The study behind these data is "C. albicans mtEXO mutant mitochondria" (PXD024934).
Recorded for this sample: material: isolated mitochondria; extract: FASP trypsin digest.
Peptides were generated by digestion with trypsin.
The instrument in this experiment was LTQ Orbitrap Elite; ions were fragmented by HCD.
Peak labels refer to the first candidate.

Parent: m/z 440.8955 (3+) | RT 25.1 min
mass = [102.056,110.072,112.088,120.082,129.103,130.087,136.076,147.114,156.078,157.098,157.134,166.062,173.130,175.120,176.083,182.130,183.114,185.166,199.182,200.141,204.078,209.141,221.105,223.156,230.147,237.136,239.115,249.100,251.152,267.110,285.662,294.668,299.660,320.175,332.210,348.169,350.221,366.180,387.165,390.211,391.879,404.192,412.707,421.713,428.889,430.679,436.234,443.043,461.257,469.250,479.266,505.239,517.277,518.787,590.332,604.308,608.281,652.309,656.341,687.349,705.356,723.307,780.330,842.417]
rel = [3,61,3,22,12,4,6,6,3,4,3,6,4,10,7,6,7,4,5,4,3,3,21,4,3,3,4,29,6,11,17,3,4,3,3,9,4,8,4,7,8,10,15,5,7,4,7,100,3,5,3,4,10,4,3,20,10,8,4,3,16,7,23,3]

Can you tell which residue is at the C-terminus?
D, aspartate.

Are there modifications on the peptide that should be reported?
None.

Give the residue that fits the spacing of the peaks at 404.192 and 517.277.
With a residue mass of 113.084, leucine or isoleucine (L/I) matches the gap of 113.085.

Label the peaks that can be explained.
102.06 = a1, 110.07 = H immonium, 112.09 = R-NH3 immonium, 239.12 = a2, 249.10 = b2-H2O, 267.11 = b2, 299.66 = b5-H2O++, 348.17 = b3-H2O, 350.22 = internal-HVL, 366.18 = b3, 387.17 = y3-NH3, 404.19 = y3, 412.71 = y7-H2O++, 421.71 = y7++, 461.26 = b4-H2O, 469.25 = y8-H2O++, 479.27 = b4, 517.28 = y4, 518.79 = y9-H2O++, 604.31 = y5, 687.35 = y6-H2O, 705.36 = y6, 842.42 = y7

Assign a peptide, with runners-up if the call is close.
EHVLHTSINRD (confident)
Likely co-fragmented peptide: VGDGDNFR [z=2] - 157.10 = b2, 175.12 = y1, 436.23 = y3, 608.28 = y5, 723.31 = y6, 780.33 = y7